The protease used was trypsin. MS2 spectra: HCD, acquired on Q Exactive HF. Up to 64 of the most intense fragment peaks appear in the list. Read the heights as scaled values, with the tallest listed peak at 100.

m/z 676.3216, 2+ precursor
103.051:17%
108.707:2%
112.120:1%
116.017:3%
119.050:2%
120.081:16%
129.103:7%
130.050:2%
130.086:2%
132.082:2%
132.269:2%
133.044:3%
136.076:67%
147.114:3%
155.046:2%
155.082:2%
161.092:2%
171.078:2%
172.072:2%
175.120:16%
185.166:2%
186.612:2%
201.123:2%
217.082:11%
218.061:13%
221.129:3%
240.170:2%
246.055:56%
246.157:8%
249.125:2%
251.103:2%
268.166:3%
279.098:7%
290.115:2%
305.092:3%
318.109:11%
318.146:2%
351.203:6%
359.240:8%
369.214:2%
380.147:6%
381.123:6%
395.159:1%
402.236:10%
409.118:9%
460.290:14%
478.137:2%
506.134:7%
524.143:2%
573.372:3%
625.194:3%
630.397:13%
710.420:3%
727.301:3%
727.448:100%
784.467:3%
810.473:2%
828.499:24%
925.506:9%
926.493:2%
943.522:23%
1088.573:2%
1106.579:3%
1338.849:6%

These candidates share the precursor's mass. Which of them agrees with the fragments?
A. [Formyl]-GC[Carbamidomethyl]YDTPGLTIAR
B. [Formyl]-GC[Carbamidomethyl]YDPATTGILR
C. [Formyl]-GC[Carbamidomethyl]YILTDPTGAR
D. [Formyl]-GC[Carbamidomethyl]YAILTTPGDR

Answer: A

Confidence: 0.85
Fragment ions: y1 +R 175.120 | y2 +A 246.157 | y3 +I 359.240 | y4 +T 460.290 | y5 +L 573.372 | y6 +G 630.397 | y7 +P 727.448 | y8 +T 828.499 | y9 +D 943.522 | y10 +Y 1106.579 | b2 +[Formyl]-GC[Carbamidomethyl] 246.055 | b3 +Y 409.118 | b4 +D 524.143 | b5 +T 625.194 | y7-NH3 710.420 | y9-H2O 925.506 | y9-NH3 926.493 | y10-H2O 1088.573 | b4-H2O 506.134 | a2 218.061 | a3 381.123 | internal-PG 155.082 | internal-DT 217.082 | internal-YD-CO 251.103 | internal-PGL 268.166 | internal-YD 279.098 | internal-TPGL 369.214 | internal-YDT 380.147 | imm. C(cam) 133.044 | imm. Y 136.076